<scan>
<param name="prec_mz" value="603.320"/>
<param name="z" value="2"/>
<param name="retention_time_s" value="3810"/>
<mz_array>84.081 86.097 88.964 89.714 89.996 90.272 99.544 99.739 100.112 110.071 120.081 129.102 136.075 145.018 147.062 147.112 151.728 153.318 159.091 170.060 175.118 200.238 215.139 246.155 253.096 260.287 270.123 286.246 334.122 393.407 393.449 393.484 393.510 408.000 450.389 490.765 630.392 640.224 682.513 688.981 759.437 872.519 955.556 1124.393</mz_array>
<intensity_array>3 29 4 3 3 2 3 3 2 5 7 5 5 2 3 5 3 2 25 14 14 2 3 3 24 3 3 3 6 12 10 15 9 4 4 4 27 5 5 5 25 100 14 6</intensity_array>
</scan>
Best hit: WM[Oxidation]LESLAIAR (very strong)
Mods: oxidation on M2 | Molecular formula: C54H88N14O15S | Calculated mass: 1204.6274 Da | Explained intensity: 57% | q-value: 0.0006 | Neutral mass: 1204.625 Da
Annotation: 175.118 (y1), 246.155 (y2), 630.392 (y6), 759.437 (y7), 872.519 (y8), 334.122 (b2), 955.556 (y9-CH4SO), 270.123 (b2-CH4SO), 86.097 (immonium L/I), 159.091 (immonium W)

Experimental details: Sample species: Schistosoma mansoni. The sample: material: esophageal fragment of adult worm; time: adult, 45 days after mouse infection. Protease for the digest: trypsin. The mass spectrometer was Q Exactive HF.